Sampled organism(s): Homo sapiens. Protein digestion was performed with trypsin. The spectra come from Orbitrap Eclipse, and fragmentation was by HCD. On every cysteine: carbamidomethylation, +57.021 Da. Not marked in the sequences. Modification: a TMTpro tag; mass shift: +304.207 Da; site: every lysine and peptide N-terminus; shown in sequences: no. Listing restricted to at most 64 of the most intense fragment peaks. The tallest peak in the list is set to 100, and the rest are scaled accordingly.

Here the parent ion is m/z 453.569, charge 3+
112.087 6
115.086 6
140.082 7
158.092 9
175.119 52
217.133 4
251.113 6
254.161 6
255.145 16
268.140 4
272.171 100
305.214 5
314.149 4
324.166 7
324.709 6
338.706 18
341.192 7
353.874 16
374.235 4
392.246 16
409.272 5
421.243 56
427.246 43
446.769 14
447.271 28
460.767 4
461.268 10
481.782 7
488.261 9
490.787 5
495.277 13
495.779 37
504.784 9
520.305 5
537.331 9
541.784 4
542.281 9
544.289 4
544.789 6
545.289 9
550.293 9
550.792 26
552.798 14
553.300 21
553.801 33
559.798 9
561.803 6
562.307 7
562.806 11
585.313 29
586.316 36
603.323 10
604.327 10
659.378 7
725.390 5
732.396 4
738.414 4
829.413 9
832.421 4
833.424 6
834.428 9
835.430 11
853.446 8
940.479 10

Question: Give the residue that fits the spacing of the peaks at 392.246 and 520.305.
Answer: The spacing of 128.059 matches glutamine (Q), whose residue mass is 128.059.

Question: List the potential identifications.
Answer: SQRPFS(ph)PR
How sure: high, 99%

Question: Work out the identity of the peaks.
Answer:
m/z 272.171: y2
m/z 175.119: y1
m/z 585.313: y5-H3PO4
m/z 338.706: b3++
m/z 255.145: y2-NH3
m/z 392.246: b1
m/z 495.277: b6-H3PO4++
m/z 488.261: y4-H3PO4
m/z 158.092: y1-NH3
m/z 341.192: y3-H3PO4
m/z 659.378: b3-NH3
m/z 254.161: y2-H2O
m/z 112.087: immonium R-NH3
m/z 305.214: tag ion
m/z 520.305: b2
m/z 460.767: b5++

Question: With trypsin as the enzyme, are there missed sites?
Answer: No site was missed.